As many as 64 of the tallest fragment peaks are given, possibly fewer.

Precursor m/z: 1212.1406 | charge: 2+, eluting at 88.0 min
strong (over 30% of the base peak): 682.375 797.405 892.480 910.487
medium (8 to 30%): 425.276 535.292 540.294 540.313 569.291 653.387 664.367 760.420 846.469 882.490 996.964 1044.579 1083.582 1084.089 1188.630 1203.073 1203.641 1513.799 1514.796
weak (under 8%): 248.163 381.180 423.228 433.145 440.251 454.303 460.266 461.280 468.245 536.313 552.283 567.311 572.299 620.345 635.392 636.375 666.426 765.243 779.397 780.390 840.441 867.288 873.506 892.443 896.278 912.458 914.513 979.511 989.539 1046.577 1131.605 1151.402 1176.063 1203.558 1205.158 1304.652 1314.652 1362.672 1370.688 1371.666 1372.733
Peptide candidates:
1. AGEPLTIDLPIDGSPTPTITWTK	0.99
Mods: none
Elemental formula: C110H175N25O36
Intensity explained: 68%
Bonds covered: 12 of 22
Observed mass: 2422.267 Da
Assigned peaks: y2 = 248.16 | y4 = 535.29 | y7 = 846.47 | y9 = 1044.58 | y10 = 1131.61 | y11 = 1188.63 | y14 = 1513.80 | y20^2+ = 1083.58 | b5 = 468.25 | b6 = 569.29 | b7 = 682.38 | b8 = 797.41 | b9 = 910.49 | b7-H2O = 664.37 | b8-H2O = 779.40 | b9-H2O = 892.48 | b10-H2O = 989.54 | a5 = 440.25 | a9 = 882.49 | prec-NH3^2+ = 1203.64 | int PLTI = 425.28 | int PLTIDL = 653.39 | y20^2+ isotope = 1084.09 | y14 isotope = 1514.80

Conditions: The sample was taken from Adineta vaga. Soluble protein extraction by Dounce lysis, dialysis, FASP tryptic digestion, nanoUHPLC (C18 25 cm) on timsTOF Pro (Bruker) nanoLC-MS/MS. Sample details: material: whole animal soluble protein extract. The proteins underwent trypsin digestion. The data come from timsTOF Pro.